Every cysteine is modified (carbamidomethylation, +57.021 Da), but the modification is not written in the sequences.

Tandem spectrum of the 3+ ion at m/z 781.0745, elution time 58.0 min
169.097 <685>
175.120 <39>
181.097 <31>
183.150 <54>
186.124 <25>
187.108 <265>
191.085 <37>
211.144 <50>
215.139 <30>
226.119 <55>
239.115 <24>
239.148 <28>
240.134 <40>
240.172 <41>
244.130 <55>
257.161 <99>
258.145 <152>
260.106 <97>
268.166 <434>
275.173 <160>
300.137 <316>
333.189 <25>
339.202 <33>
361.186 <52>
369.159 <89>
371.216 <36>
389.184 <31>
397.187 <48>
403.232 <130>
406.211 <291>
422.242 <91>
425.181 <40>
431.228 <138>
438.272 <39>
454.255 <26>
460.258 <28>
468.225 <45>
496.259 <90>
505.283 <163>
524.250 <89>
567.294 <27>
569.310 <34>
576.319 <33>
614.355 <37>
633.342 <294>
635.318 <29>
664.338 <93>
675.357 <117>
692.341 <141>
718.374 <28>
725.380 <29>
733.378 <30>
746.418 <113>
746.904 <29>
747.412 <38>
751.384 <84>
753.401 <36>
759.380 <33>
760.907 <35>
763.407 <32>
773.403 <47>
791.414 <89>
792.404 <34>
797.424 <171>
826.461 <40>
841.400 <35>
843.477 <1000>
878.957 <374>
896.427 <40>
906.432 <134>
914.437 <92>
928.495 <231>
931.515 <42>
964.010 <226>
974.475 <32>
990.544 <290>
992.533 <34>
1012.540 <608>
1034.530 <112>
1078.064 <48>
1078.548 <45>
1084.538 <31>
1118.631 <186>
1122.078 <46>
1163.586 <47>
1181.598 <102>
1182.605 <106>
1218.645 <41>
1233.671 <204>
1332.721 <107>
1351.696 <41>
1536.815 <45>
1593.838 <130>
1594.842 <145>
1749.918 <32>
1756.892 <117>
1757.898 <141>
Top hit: VSMPAVYGGFVDKFPLGAVMQK (prob. 0.99)
Mods: none
Chemical formula: C109H169N25O28S2
Error: +0.3 ppm
Bond coverage: 18 of 21
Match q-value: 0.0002
Residues the ladder does not order: V1-S2, G9-F10, Q21-K22
Peak annotations: 169.097: b(2)-H2O, 183.150: int. PL-CO, 187.108: b(2), 211.144: int. PL, 244.130: int. DK, 257.161: y(2)-H2O, 258.145: y(2)-NH3, 260.106: int. MQ, 268.166: int. PAV, 275.173: y(2), 300.137: b(3)-H2O, 339.202: int. PLGA, 361.186: int. GGFV, 389.184: y(3)-NH3, 397.187: b(4)-H2O, 406.211: y(3), 422.242: y(8)²⁺, 425.181: int. YGGF, 431.228: int. PAVY, 438.272: int. PLGAV, 468.225: b(5)-H2O, 505.283: y(4), 567.294: b(6)-H2O, 569.310: int. PLGAVM, 576.319: y(5), 633.342: y(6), 675.357: y(19)³⁺, 746.418: y(7), 797.424: y(15)²⁺, 826.461: y(8)-NH3, 843.477: y(8), 878.957: y(16)²⁺, 928.495: y(17)²⁺, 964.010: y(18)²⁺, 990.544: y(9), 1012.540: y(19)²⁺, 1078.064: y(20)²⁺, 1118.631: y(10), 1233.671: y(11), 1332.721: y(12), 1351.696: b(13), 1536.815: y(14), 1593.838: y(15), 1594.842: y(15) iso1, 1756.892: y(16), 1757.898: y(16) iso1

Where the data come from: The sample: organism: biofilm bacterial community (Sphingomonas, Caulobacter, Acidovorax); material: biofilm scraped from pool wall; setting: storage pool for radioactive materials in a nuclear facility. The digest was prepared with trypsin. Source instrument: Q Exactive HF.